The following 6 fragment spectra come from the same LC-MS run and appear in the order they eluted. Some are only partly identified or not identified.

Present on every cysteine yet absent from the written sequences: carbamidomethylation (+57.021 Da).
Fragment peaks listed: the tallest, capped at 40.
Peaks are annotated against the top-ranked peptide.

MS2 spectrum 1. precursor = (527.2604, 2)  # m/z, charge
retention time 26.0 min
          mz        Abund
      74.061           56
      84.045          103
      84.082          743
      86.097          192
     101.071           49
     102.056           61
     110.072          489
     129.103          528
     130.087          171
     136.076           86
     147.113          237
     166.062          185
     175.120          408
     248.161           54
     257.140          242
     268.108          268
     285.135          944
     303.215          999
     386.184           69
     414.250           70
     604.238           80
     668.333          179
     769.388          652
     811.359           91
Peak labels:
175.120 → y1+ +R
303.215 → y2+ +K
668.333 → y5+ +SYD
769.388 → y6+ +T
285.135 → b2+ +FH
386.184 → b3+ +T
257.140 → a2+
74.061 → imm T
84.082 → imm K-NH3
110.072 → imm H
136.076 → imm Y
Putative peptide: FHTSYDKR
Confidence in the match: near certain
Formula: C47H68N14O14 | Organism: Mus musculus

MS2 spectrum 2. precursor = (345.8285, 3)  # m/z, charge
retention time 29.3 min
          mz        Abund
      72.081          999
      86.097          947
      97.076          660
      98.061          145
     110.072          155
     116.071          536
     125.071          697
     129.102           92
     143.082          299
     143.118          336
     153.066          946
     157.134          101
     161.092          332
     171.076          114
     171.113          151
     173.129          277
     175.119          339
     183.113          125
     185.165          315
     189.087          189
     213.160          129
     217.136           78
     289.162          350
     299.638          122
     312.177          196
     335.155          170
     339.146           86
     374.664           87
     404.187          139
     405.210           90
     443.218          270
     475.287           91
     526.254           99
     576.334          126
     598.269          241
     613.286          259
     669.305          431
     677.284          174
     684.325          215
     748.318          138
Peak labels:
175.119 → y1+ +R
312.177 → y2+ +H
443.218 → y3+ +M
677.284 → y5+ +SM[Oxidation]
339.146 → y5++
748.318 → y6+ +A
374.664 → y6++
189.087 → b2+ +ST
526.254 → y4-CH4SO+
613.286 → y5-CH4SO+
684.325 → y6-CH4SO+
171.076 → b2-H2O+
161.092 → a2+
72.081 → imm V
110.072 → imm H
Putative peptide: STVASM[Oxidation]MHR
Confidence in the match: very likely
Formula: C40H70N14O14S2

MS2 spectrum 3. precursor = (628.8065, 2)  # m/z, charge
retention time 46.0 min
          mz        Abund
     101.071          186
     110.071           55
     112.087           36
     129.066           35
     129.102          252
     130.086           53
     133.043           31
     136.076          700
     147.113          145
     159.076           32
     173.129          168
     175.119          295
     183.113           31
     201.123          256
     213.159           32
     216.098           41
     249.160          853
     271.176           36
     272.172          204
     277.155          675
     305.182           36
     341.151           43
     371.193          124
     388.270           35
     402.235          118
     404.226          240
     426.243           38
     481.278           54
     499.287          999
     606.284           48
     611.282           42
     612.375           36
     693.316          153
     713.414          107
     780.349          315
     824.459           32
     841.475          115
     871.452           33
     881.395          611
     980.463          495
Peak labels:
175.119 → y1+ +R
404.226 → y4+ +GTA
606.284 → y6+ +SD
693.316 → y7+ +S
780.349 → y8+ +S
881.395 → y9+ +T
980.463 → y10+ +V
277.155 → b2+ +YL
249.160 → a2+
159.076 → int GT
173.129 → int VT-CO
183.113 → int VT-H2O
201.123 → int VT
213.159 → int LV
112.087 → imm R-NH3
136.076 → imm Y
Putative peptide: YLVTSSSDGTAR
Confidence in the match: near certain
Formula: C52H85N15O21 | Organism: Mus musculus

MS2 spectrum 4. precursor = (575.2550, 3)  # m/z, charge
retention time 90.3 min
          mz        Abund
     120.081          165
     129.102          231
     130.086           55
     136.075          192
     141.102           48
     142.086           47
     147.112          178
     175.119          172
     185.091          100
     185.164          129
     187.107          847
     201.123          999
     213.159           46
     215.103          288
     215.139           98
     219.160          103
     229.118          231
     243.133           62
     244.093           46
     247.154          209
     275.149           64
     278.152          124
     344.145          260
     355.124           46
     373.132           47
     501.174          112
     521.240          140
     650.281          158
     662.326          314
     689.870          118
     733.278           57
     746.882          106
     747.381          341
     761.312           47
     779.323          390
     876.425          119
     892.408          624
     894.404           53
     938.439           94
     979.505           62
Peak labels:
147.112 → y1+ +K
278.152 → y2+ +M
521.240 → y4+ +NE
650.281 → y5+ +E
779.323 → y6+ +E
892.408 → y7+ +I
215.103 → b2+ +DV
344.145 → b3+ +E
733.278 → b7+
129.102 → y1-H2O+
130.086 → y1-NH3+
761.312 → y6-H2O+
187.107 → a2+
185.164 → int VI-CO
201.123 → int VE-CO
213.159 → int VI
215.139 → int IE-CO
229.118 → int VE
243.133 → int IE
244.093 → int EN
Putative peptide: DVEMGNSVIEENEMK
Confidence in the match: near certain
Formula: C69H114N18O29S2 | Organism: Mus musculus

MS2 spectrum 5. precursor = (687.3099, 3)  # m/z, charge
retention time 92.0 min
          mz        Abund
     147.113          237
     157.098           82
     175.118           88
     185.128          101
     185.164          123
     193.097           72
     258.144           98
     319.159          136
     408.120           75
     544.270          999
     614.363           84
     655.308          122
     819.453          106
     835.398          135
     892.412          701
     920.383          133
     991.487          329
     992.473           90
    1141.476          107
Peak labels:
147.113 → y1+ +K
319.159 → y3+ +GD
544.270 → y5+ +PQ
835.398 → y7+ +YQ
892.412 → y8+ +G
991.487 → y9+ +V
185.128 → b2+ +AL
655.308 → y6-NH3+
920.383 → b9-H2O+
157.098 → int VG
Putative peptide: ALMM[Oxidation]ESGTTMVGYQPQGDK
Confidence in the match: toss-up
Other contenders: ALM[Oxidation]MESGTTMVGYQPQGDK (toss-up); ALMMESGTTM[Oxidation]VGYQPQGDK (long shot)
Organism: Mus musculus

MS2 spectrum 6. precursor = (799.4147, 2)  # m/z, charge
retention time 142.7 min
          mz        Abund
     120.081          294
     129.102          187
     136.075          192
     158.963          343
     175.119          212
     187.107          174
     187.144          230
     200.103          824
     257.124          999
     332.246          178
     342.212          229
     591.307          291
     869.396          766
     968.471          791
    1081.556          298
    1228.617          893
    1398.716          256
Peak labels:
175.119 → y1+ +R
591.307 → y5+
869.396 → y7+ +YD
968.471 → y8+ +V
1081.556 → y9+ +L
1228.617 → y10+ +F
1398.716 → y12+ +GI
200.103 → b2+ +AQ
257.124 → b3+ +G
120.081 → imm F
136.075 → imm Y
Putative peptide: AQGIFLVYDISSER
Confidence in the match: near certain
Formula: C72H112N18O23 | Organism: Mus musculus

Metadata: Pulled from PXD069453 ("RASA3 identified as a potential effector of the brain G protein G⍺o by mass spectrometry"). Taxonomy: Mus musculus. Experimental condition: material: whole brain lysate immunoprecipitate; treatment: anti-Gαo IP, GDP; dose: 100 µM nucleotide; extract: gel plug in-gel tryptic digest. The proteins were cleaved with trypsin. Source instrument: Q Exactive Plus.